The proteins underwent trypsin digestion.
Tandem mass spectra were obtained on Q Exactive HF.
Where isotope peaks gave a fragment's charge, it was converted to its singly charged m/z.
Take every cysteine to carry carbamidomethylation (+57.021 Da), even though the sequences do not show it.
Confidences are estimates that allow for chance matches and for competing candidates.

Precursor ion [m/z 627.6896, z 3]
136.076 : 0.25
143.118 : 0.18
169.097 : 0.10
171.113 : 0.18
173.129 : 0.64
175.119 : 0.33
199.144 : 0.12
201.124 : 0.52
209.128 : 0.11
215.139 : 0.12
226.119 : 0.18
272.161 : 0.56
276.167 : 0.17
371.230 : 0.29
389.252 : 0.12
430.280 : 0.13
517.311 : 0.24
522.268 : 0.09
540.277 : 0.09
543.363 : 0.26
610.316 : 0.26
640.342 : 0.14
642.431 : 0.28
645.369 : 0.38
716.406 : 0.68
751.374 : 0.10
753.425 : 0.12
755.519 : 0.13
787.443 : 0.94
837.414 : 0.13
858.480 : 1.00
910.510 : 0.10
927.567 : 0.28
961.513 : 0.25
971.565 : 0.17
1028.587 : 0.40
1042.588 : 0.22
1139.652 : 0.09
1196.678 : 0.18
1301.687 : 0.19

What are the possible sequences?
{"TVAVIGSGPAGLAAAQQLTR": "99%"}

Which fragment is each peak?
y8+ (858.480); y7+ (787.443); y6+ (716.406); a2+ (173.129); b3+ (272.161); b2+ (201.124); y10+ (1028.587); y5+ (645.369); y1+ (175.119); b4+ (371.230); y4+ (517.311); int(VA-CO) (143.118); int(VA) (171.113); y12+ (1196.678); int(GPA) (226.119); y9+ (971.565); y2+ (276.167); int(LT) (215.139); y3+ (389.252); b11+ (910.510); int(PA) (169.097)

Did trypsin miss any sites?
None present.

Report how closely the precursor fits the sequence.
The expected m/z is 627.6899, making the error -0.5 ppm.

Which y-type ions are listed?
y1, y2, y3, y4, y5, y6, y7, y8, y9, y10 and y12.

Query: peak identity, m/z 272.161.
For m/z 272.161, the assignment is b3+: the first 3 residues (TVA), charge 1+.